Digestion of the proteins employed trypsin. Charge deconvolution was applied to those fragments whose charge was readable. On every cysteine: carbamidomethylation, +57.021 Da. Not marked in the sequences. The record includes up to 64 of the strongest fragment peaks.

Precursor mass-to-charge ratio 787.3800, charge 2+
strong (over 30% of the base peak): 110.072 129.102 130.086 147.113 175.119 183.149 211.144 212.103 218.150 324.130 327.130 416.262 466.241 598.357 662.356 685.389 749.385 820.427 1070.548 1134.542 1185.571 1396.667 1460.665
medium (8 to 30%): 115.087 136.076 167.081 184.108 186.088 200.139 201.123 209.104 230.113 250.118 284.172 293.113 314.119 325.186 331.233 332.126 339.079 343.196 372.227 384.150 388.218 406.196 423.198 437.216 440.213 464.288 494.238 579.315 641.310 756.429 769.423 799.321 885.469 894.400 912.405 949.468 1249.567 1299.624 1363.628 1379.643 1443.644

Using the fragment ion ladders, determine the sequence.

From precursor m/z 787.3800 and charge 2+, the neutral mass comes to 1572.745 Da.

y ladder (C-terminus first), start = water + proton (19.018):
y1 147.113: +128.095 = K
y2 218.150: +71.037 = A
y3 331.233: +113.083 = L/I
y(n) 662.356: +331.123 = a gap that this step does not resolve
y(n) 749.385: +87.029 = S
y(n) 820.427: +71.042 = A
y(n) 949.468: +129.041 = E
y(n) 1134.542: +185.074 = a gap, perhaps A + N, or G + Q
y(n) 1249.567: +115.025 = possibly D
y(n) 1363.628: +114.061 = N
y(n) 1460.665: +97.037 = P
From the last y ion up to MH+: 113.09 = L/I

b series, read from the N-terminus, beginning at a proton (1.007):
b2 211.144: +210.137 = a gap, perhaps L/I + P
b3 325.186: +114.042 = N
b4 440.213: +115.027 = possibly D
b(n) 912.405: +472.192 = a gap that this step does not resolve

From these steps alone: LPN<gap 115.027><gap 185.074>EAS<gap 331.123>LAK. L stands for leucine or isoleucine, which have the same mass.

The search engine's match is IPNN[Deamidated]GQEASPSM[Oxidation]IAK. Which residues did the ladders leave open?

The gap of 115.027 is N[Deamidated], calculated 115.027.
The gap of 185.074 is GQ, calculated 185.080.
The gap of 331.123 is PSM[Oxidation], calculated 331.120.
The whole peptide comes to 1572.745 Da, against 1572.745 measured.

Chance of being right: 90%
Runners-up: IPNN[Deamidated]GQEASP[Oxidation]SMIAK: 5%
Peak identities, assuming the first: y1 at 147.113, y2 at 218.150, y3 at 331.233, y6 at 662.356, y7 at 749.385, y8 at 820.427, y9 at 949.468, y11 at 1134.542, y12 at 1249.567, y13 at 1363.628, y14 at 1460.665, b2 at 211.144, b3 at 325.186, b4 at 440.213, b9 at 912.405, y1-H2O at 129.102, y1-NH3 at 130.086, y2-H2O at 200.139, y2-NH3 at 201.123, y6-CH4SO at 598.357, y7-CH4SO at 685.389, y8-CH4SO at 756.429, y9-CH4SO at 885.469, y11-CH4SO at 1070.548, y12-CH4SO at 1185.571, y13-CH4SO at 1299.624, y14-CH4SO at 1396.667, y14-NH3 at 1443.644, b9-H2O at 894.400, a2 at 183.149, internal PSM[Oxidation]-H2O at 314.119, internal PNN[Deamidated] at 327.130, internal PSM[Oxidation] at 332.126, internal PNN[Deamidated]G at 384.150